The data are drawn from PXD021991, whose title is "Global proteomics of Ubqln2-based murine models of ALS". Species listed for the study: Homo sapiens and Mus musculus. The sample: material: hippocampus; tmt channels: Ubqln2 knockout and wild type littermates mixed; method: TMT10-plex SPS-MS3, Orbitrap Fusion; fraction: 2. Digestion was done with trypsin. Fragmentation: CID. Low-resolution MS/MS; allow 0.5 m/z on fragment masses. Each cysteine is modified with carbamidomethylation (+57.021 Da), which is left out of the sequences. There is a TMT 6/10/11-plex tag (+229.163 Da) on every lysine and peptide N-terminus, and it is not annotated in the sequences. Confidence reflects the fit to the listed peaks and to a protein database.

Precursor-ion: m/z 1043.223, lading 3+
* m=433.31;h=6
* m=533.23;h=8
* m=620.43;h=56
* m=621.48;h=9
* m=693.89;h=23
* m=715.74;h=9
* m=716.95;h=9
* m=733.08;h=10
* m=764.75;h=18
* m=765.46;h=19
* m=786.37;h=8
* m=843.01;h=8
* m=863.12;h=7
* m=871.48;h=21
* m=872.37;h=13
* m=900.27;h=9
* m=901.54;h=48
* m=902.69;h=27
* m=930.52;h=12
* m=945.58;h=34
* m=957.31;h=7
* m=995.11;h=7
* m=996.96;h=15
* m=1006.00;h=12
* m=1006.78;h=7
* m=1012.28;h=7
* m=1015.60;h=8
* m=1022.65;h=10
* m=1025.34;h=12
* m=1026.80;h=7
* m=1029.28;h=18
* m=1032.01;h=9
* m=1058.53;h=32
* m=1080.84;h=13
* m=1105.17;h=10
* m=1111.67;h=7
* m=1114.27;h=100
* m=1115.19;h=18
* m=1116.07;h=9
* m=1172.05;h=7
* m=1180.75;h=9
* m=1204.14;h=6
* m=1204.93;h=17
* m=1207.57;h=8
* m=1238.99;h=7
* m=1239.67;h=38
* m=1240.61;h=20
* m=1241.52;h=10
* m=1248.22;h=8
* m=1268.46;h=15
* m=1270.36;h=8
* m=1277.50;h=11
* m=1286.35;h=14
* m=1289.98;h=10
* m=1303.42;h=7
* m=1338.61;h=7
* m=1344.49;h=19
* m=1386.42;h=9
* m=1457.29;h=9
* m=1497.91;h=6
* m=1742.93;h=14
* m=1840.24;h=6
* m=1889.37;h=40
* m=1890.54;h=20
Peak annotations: y6+ (901.54) | y9+ (1239.67) | y9++ (620.43) | y10++ (693.89) | y14++ (930.52) | y19++ (1207.57) | b7+ (957.31) | b8+ (1058.53) | b10+ (1268.46) | b14++ (871.48) | b18++ (1114.27) | y5-H2O+ (786.37) | y11-H2O+ (1497.91) | b18-H2O++ (1105.17) | b22-H2O++ (1303.42) | y6+ isotope (902.69) | y9+ isotope (1240.61)
Proposed peptide: TPTSVNQTPIETNEFPQLPEGLEK
Match confidence: strong
Formula: C133[13C]8H225N31[15N]2O46
Share of listed intensity explained: 44%
Bonds covered: 7 of 23
Source protein: Bridge-like lipid transfer protein family member 1 (Bltp1, A2AAE1)
Position in protein: 2950-2973
Order taken from the database: T1-V5, N6-Q7, P9-I10, E11-E14, P16-L18, P19-K24